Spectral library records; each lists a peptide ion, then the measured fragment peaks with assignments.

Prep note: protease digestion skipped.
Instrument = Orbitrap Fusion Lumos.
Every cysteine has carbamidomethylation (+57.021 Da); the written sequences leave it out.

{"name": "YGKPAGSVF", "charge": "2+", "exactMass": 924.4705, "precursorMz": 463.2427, "ms2": {"120.080": [843, "imm. F"], "122.081": 74, "129.102": 279, "132.101": 50, "136.075": [561, "imm. Y"], "141.102": [47, "int(PA-CO)"], "149.059": 36, "166.086": [999, "y1"], "169.096": [57, "int(PA)"], "180.101": 38, "182.081": 53, "186.123": [88, "int(GK)"], "195.112": 54, "226.117": [99, "int(PAG)"], "243.145": 39, "265.153": [112, "y2"], "295.139": 106, "313.149": [186, "int(PAGS)"], "317.171": 71, "322.162": [66, "b7-H2O++"], "347.689": 49, "349.186": [99, "b3"], "354.213": [43, "int(GKPA)"], "356.235": 54, "357.700": 73, "358.191": 35, "360.029": 60, "366.213": 52, "366.704": 49, "384.225": 78, "390.748": 86, "394.208": 106, "405.769": 44, "412.216": [184, "int(PAGSV)"], "419.765": 38, "440.778": 50, "441.245": 75, "449.286": 100, "517.278": [63, "b5"], "522.305": 38, "540.314": 59, "556.287": [48, "b6-H2O"], "564.274": 37, "571.338": 82, "574.299": [76, "b6"], "577.298": [102, "y6"], "588.367": 60, "597.334": 61, "643.319": [427, "b7-H2O"], "661.328": [827, "b7"], "697.374": 40, "705.394": [89, "y7"], "714.390": 43, "722.366": 64, "732.403": [82, "a8"], "742.390": [142, "b8-H2O"], "745.346": 42, "760.395": [344, "b8"], "761.409": 64, "762.412": [225, "y8"], "793.401": 70, "810.464": 180, "907.548": 79, "994.527": 67}}
Confidence in the match: 99%